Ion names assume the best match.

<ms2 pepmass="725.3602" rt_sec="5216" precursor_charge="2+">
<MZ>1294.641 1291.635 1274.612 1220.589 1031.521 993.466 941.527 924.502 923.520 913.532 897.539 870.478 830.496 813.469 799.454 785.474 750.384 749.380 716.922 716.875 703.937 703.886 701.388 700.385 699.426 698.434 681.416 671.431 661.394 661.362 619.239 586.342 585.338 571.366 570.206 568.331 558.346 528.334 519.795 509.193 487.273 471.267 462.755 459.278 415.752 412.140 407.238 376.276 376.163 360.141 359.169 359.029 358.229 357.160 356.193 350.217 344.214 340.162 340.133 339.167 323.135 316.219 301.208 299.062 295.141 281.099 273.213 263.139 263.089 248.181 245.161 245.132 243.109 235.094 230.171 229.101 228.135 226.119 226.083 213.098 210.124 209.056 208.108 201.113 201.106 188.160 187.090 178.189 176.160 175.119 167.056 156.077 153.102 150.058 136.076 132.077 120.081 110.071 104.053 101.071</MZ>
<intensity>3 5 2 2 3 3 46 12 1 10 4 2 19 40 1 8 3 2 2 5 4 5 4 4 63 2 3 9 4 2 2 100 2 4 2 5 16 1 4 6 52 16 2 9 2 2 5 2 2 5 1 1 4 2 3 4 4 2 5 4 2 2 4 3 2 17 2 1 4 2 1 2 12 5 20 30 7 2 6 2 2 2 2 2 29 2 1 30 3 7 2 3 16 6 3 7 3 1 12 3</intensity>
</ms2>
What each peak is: {"b4": 586.342, "b5": 699.426, "b3": 487.273, "b7": 941.527, "b6": 813.469, "internal PM": 229.101, "internal PM-CO": 201.106, "intact tag": 230.171, "y2": 281.099, "a4": 558.346, "imm M": 104.053, "b7-NH3": 924.502, "internal NQ": 243.109, "a7": 913.532, "a5": 671.431, "a3": 459.278, "a6": 785.474, "internal IN": 228.135, "y1": 150.058, "y4": 509.193, "internal PMM": 360.141, "b4-H2O": 568.331, "y2-H2O": 263.089, "b1": 301.208, "b2": 358.229, "b5-H2O": 681.416, "imm Q": 101.071, "internal INQ": 356.193, "a1": 273.213, "internal QPM": 357.160, "internal NQP": 340.162, "y3": 412.140, "internal QP": 226.119, "b7-H2O": 923.520}
Matches:
1. (tmt)-AGEVINQPMMM (high, 99%)
Precursor error: +2.1 ppm
Matched intensity: 68%
Cleavages seen: 10 of 10
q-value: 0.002
Protein match: Vinculin (VCL, P18206)
Residues: 890-900
Species: Homo sapiens
Stretches of unproven order: none

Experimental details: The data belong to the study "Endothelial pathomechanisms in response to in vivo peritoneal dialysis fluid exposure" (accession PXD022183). Sampled organism(s): Homo sapiens. Cleavage enzyme: trypsin. MS2 spectra: HCD, acquired on Q Exactive.